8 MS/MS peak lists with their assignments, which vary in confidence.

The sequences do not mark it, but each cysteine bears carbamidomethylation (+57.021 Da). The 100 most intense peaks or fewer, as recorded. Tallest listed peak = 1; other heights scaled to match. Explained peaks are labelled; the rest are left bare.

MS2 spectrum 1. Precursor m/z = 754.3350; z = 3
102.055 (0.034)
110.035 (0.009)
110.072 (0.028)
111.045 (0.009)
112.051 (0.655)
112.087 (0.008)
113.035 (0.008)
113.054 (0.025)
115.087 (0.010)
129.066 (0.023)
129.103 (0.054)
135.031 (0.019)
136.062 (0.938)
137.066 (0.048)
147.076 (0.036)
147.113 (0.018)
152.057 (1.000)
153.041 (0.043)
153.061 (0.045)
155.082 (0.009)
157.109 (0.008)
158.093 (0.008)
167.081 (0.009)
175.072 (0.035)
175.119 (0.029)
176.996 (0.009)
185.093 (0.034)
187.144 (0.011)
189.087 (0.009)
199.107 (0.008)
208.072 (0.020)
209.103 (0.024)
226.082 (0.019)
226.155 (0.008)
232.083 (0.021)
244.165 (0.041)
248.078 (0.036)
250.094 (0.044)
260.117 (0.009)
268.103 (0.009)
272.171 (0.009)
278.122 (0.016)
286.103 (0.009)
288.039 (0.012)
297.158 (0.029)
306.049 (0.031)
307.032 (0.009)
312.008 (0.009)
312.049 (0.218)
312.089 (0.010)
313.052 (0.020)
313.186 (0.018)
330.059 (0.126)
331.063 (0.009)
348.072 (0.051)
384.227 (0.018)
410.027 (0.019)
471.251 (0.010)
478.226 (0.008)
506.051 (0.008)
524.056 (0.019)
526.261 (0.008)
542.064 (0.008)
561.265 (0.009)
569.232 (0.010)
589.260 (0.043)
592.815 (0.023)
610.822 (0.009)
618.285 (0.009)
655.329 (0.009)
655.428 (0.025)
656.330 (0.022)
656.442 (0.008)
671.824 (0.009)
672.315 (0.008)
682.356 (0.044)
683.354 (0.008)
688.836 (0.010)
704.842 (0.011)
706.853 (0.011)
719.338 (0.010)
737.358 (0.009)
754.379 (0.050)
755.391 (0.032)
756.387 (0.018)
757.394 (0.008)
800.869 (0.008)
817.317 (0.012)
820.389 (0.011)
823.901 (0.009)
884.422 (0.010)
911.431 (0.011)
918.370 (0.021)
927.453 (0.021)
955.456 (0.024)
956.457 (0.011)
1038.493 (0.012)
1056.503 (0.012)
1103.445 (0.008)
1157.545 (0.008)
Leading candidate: no peptide assigned

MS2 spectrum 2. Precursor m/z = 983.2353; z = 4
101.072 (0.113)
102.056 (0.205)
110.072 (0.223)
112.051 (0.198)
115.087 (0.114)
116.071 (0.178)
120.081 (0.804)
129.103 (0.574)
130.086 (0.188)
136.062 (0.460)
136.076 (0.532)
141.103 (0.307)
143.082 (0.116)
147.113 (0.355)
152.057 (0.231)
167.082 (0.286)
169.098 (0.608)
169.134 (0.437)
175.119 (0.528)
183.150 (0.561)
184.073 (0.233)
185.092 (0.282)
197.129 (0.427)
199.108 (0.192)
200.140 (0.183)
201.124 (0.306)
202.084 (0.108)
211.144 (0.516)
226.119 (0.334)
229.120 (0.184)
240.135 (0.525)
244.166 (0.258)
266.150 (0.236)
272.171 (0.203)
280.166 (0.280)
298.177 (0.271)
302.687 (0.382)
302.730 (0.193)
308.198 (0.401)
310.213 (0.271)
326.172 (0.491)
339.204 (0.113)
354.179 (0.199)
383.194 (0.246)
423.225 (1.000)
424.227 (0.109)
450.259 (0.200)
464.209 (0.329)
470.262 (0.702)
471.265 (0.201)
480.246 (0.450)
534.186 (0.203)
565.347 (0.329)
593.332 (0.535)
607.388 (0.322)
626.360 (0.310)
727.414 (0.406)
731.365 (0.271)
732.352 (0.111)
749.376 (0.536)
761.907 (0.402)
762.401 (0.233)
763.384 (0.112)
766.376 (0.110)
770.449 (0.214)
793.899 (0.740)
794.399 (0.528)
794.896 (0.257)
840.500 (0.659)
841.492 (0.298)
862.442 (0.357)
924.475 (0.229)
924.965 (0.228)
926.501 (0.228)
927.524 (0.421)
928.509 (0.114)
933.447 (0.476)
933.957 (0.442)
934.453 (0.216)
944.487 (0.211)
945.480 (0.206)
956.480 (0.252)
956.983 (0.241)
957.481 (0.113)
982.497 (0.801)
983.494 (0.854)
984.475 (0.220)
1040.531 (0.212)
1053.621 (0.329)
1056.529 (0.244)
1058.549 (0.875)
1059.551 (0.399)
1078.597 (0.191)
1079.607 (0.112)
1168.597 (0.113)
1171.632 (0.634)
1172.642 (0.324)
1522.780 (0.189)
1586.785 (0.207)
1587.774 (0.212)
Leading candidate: not identified

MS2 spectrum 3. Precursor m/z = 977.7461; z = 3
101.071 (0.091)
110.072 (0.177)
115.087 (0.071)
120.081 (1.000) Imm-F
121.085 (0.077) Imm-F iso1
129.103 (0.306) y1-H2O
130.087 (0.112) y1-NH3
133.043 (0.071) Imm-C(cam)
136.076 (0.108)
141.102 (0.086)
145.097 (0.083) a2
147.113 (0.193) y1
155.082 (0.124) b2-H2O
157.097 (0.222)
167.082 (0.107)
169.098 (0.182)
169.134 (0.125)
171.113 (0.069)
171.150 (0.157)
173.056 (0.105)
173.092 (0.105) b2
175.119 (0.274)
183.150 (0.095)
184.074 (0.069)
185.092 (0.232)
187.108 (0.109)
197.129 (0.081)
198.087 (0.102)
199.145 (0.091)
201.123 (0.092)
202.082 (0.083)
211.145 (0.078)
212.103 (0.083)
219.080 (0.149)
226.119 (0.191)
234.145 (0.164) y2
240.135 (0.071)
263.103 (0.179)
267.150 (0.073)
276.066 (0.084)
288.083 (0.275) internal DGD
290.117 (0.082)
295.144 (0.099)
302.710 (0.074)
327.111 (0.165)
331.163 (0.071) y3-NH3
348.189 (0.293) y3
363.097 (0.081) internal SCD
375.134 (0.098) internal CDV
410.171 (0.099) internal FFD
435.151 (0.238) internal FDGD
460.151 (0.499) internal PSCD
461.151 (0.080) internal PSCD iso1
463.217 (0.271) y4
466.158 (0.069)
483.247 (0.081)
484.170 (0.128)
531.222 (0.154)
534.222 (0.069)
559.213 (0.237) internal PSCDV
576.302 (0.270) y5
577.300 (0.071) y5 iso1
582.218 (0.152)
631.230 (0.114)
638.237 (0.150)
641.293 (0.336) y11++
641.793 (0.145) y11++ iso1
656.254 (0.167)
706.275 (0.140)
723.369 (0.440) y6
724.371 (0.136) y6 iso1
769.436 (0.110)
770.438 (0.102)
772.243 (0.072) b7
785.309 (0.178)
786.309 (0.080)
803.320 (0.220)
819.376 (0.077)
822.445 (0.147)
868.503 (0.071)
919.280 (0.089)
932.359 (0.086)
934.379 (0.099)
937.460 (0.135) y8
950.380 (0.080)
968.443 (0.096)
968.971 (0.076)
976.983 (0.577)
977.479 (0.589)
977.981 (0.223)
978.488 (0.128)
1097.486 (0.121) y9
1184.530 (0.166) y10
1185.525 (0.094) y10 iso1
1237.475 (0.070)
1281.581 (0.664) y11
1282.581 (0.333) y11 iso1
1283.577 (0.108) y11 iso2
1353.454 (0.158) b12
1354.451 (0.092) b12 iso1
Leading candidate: TAS[+79.9663]SDTEFFDGDVVVPSCDVFLDNSK
Est. probability: 0.40
Close rivals: TASS[+79.9663]DTEFFDGDVVVPSCDVFLDNSK (confidence 0.40); TASSDT[+79.9663]EFFDGDVVVPSCDVFLDNSK (confidence 0.15); T[+79.9663]ASSDTEFFDGDVVVPSCDVFLDNSK (confidence 0.05)

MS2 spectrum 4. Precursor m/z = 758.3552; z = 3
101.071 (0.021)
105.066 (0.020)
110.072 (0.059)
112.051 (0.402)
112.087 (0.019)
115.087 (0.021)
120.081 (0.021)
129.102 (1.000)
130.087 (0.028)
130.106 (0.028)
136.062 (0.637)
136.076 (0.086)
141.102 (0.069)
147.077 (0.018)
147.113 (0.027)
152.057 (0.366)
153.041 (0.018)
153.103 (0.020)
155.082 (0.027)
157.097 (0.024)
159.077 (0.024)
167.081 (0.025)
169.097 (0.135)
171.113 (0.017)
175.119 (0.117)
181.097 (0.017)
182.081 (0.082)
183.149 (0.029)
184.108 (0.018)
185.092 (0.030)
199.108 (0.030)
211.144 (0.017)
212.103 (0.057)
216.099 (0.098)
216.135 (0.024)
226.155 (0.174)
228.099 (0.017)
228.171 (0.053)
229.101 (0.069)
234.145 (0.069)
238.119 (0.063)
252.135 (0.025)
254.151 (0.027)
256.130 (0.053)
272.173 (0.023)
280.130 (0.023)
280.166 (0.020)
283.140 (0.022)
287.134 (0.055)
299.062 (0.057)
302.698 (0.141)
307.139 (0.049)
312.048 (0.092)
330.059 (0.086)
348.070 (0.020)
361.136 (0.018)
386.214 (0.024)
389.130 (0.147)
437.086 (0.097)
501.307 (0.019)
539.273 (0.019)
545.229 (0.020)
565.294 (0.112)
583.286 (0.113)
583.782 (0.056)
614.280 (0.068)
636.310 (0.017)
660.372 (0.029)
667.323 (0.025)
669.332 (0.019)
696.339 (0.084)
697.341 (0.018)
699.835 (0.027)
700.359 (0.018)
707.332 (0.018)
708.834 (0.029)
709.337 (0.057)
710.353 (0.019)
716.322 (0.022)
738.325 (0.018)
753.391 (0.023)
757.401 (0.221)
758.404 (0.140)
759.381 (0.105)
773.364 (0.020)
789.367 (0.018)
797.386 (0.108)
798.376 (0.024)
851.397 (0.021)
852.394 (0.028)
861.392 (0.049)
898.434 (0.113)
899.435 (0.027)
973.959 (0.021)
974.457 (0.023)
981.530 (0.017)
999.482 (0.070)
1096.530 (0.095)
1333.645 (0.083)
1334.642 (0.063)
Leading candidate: no peptide assigned

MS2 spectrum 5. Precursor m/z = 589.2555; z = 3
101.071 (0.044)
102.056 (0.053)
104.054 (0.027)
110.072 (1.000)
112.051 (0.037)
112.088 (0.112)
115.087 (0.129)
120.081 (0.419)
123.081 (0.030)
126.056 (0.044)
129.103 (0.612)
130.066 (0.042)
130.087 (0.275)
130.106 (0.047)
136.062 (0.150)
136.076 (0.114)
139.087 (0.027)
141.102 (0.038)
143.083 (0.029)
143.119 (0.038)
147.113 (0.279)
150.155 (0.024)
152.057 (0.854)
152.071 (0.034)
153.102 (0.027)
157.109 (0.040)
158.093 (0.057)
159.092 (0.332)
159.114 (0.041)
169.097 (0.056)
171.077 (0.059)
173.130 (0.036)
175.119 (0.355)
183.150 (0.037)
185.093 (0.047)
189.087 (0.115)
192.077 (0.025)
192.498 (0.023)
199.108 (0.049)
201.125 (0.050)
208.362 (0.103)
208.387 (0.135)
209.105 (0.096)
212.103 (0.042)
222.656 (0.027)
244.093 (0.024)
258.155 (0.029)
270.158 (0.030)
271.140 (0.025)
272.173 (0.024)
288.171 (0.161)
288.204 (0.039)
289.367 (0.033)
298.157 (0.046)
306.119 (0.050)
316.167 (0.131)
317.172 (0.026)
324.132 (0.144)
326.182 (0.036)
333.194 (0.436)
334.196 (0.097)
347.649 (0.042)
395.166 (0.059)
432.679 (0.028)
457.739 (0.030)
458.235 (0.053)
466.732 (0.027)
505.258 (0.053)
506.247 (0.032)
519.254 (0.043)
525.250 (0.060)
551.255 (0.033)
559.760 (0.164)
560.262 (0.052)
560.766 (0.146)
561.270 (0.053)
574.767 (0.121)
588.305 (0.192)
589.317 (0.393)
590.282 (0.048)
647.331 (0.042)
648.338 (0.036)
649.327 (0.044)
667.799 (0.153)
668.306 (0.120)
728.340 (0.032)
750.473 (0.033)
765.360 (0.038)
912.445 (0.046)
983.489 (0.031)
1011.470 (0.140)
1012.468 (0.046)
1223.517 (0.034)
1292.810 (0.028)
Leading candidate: none found

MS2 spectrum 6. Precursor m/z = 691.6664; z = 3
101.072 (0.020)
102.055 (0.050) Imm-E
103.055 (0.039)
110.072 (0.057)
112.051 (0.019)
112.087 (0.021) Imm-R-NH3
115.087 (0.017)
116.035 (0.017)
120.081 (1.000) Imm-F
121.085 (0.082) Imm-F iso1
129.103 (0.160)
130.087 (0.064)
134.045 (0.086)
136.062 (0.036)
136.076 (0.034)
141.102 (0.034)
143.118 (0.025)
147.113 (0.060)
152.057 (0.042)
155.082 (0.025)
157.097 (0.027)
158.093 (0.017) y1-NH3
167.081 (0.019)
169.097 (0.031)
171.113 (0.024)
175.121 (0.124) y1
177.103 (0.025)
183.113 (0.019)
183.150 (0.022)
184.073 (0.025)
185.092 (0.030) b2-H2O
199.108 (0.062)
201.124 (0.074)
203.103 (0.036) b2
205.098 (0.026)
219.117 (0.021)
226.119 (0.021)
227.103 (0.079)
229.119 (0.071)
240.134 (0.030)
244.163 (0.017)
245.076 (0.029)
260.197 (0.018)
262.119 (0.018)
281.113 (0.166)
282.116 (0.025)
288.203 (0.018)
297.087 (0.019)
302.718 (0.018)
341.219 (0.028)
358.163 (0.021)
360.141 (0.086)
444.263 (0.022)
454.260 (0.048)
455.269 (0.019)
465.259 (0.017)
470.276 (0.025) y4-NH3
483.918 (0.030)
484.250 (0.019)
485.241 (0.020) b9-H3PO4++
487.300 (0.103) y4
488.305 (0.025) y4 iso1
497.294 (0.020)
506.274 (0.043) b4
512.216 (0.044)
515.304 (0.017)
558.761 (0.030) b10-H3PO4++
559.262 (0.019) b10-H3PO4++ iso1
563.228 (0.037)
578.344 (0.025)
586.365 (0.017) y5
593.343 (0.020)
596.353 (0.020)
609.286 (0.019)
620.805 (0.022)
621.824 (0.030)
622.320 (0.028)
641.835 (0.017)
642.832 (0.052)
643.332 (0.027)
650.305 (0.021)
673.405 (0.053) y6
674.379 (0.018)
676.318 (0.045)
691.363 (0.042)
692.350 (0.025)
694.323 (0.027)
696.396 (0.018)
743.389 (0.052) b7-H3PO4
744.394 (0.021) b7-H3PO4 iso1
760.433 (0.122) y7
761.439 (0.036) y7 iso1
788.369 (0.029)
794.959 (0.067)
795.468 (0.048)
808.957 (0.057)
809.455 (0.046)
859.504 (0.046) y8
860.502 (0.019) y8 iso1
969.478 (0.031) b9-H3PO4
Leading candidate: TTFRPAS[+79.9663]PEM[+15.9949]VSSVPSKR
Est. probability: 0.99

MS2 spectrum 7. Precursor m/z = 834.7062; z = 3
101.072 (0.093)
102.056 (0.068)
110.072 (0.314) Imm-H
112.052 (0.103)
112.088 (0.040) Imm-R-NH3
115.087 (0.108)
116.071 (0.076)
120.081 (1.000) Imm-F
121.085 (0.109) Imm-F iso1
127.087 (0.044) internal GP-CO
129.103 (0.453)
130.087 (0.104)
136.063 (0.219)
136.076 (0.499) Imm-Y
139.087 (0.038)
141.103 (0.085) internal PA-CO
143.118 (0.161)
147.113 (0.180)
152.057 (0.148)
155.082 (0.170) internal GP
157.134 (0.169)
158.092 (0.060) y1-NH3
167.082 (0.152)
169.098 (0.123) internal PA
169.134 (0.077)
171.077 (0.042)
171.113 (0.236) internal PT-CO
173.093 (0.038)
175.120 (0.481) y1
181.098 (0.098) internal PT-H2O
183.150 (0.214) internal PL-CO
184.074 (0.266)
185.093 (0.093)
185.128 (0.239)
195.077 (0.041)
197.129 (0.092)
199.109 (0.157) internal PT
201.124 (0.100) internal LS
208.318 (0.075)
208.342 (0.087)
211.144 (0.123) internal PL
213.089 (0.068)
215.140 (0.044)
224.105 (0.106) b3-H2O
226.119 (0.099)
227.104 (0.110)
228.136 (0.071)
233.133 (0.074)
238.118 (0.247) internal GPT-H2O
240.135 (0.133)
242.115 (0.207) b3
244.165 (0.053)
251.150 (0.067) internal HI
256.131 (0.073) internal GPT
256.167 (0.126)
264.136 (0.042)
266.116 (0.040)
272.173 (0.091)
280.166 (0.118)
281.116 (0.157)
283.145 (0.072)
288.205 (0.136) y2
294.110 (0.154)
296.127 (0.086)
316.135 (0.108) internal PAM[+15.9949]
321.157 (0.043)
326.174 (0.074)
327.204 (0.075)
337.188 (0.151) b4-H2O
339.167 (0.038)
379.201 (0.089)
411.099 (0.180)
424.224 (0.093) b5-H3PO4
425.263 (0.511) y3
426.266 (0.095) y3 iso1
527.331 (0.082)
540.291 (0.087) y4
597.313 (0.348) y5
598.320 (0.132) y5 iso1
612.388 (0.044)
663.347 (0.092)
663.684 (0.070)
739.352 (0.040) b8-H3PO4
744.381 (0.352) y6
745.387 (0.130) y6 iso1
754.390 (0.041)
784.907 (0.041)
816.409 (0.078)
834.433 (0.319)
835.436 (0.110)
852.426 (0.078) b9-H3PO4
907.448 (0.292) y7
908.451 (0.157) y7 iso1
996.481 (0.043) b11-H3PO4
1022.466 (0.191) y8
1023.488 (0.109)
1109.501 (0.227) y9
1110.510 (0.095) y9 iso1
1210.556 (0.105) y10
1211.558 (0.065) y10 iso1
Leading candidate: SGPLS[+79.9663]PAM[+15.9949]LSGPTTSDYFGDHIR
Est. probability: 0.65
Close rivals: SGPLSPAM[+15.9949]LS[+79.9663]GPTTSDYFGDHIR (confidence 0.20); S[+79.9663]GPLSPAM[+15.9949]LSGPTTSDYFGDHIR (confidence 0.05); SGPLSPAM[+15.9949]LSGPT[+79.9663]TSDYFGDHIR (confidence 0.05)

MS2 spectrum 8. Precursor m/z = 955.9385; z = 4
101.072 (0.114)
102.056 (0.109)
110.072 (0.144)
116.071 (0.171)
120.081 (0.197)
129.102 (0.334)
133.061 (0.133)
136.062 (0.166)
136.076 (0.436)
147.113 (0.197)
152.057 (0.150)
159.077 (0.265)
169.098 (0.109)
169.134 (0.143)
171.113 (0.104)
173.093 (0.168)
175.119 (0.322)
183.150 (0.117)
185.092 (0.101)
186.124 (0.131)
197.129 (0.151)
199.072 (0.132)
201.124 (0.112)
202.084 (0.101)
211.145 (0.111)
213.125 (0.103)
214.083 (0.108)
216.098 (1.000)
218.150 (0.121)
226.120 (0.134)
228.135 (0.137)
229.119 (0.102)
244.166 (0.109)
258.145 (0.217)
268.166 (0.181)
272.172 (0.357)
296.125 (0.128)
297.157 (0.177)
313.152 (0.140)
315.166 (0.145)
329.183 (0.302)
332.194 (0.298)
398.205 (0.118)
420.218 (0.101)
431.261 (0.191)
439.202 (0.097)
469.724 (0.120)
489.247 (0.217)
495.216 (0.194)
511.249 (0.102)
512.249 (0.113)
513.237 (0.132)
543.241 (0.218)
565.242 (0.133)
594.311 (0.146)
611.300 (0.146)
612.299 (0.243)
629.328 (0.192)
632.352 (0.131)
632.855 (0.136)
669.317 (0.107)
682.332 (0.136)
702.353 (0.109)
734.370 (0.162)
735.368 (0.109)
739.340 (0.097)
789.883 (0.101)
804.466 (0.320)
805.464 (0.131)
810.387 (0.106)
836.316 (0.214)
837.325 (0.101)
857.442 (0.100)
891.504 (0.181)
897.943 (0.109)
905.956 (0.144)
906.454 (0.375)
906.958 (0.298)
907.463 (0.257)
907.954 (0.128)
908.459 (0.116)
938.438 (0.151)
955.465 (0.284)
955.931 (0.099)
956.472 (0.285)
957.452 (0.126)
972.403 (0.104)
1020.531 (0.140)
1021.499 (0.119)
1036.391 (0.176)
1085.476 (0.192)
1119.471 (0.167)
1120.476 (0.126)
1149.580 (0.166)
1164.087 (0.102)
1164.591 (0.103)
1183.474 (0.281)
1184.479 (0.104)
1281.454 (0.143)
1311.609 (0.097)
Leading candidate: unknown

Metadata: The biological source of the sample is Neurospora crassa. Instrument of acquisition: Q Exactive.